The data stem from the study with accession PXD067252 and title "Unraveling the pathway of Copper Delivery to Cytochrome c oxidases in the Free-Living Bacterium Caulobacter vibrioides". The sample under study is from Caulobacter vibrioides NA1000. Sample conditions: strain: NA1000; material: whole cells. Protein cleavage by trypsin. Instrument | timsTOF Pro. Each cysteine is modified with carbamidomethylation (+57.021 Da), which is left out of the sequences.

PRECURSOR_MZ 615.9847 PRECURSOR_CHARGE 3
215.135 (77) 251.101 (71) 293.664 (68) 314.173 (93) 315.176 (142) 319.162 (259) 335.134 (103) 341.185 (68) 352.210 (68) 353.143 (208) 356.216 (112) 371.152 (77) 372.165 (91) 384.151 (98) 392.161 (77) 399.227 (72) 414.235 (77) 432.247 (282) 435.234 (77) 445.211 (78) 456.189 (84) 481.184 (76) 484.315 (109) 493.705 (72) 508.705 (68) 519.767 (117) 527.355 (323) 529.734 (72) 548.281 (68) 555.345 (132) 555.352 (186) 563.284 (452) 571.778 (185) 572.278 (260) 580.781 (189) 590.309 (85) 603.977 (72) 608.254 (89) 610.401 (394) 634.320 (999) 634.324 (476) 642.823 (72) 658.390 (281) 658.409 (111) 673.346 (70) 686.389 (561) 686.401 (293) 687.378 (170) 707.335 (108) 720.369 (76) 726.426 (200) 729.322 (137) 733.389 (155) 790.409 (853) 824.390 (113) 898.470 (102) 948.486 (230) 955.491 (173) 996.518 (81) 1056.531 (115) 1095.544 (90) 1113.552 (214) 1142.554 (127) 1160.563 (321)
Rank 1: KILEAMPDGTGVAMIDGK, very high, 99%
Mods: none
Elemental formula: C79H136N20O26S2
Calculated monoisotopic mass: 1844.9376 Da
Precursor error: -2.9 ppm
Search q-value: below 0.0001
From protein: Citrate lyase beta subunit (CCNA_03094, A0A0H3CAR4)
Protein positions: 302-319
Species: Caulobacter vibrioides
Measured neutral mass: 1844.932 Da
Peaks accounted for:
215.135 (77) [?] 251.101 (71) [?] 293.664 (68) [?] 314.173 (93) [internal LEA] 315.176 (142) [?] 319.162 (259) [y3+] 335.134 (103) [?] 341.185 (68) [?] 352.210 (68) [?] 353.143 (208) [?] 356.216 (112) [internal ILE] 371.152 (77) [?] 372.165 (91) [?] 384.151 (98) [?] 392.161 (77) [?] 399.227 (72) [?] 414.235 (77) [y4-H2O+] 432.247 (282) [y4+] 435.234 (77) [?] 445.211 (78) [internal LEAM] 456.189 (84) [?] 481.184 (76) [?] 484.315 (109) [b4+] 493.705 (72) [?] 508.705 (68) [?] 519.767 (117) [b10-H2O++] 527.355 (323) [a5+] 529.734 (72) [?] 548.281 (68) [b11-H2O++] 555.345 (132) [?] 555.352 (186) [b5+] 563.284 (452) [y5+] 571.778 (185) [y12-H2O++] 572.278 (260) [y12-NH3++] 580.781 (189) [y12++] 590.309 (85) [?] 603.977 (72) [?] 608.254 (89) [?] 610.401 (394) [?] 634.320 (999) [?] 634.324 (476) [y6+] 642.823 (72) [?] 658.390 (281) [?] 658.409 (111) [?] 673.346 (70) [?] 686.389 (561) [b6+] 686.401 (293) [?] 687.378 (170) [?] 707.335 (108) [?] 720.369 (76) [?] 726.426 (200) [?] 729.322 (137) [?] 733.389 (155) [y7+] 790.409 (853) [y8+] 824.390 (113) [?] 898.470 (102) [b8+] 948.486 (230) [y10+] 955.491 (173) [b9+] 996.518 (81) [?] 1056.531 (115) [b10+] 1095.544 (90) [b11-H2O+] 1113.552 (214) [b11+] 1142.554 (127) [y12-H2O+] 1160.563 (321) [y12+]